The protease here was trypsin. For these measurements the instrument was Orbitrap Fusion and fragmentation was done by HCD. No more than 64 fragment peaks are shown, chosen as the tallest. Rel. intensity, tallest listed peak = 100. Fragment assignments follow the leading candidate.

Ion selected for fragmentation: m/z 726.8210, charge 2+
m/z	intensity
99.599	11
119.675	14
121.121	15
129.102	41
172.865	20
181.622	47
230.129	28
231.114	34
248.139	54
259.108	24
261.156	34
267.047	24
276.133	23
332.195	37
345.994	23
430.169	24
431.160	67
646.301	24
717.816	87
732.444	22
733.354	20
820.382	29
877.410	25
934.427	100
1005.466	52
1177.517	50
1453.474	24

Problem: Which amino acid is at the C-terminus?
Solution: Lysine [K].

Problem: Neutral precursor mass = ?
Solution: The neutral mass is 1451.627 Da, from (m/z − 1.00728) × 2.

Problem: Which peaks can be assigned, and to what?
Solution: {"129.102": "y1-H2O", "248.139": "a2", "259.108": "b2-NH3", "261.156": "y2", "276.133": "b2", "332.195": "y3", "430.169": "b4-H2O", "431.160": "b4-NH3", "717.816": "precursor-H2O++", "733.354": "y7", "820.382": "y8", "877.410": "y9", "934.427": "y10", "1005.466": "y11", "1177.517": "y13"}

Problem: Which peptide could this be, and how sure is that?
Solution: QFGDAGGSSNEAANK
Assignment confidence: 99%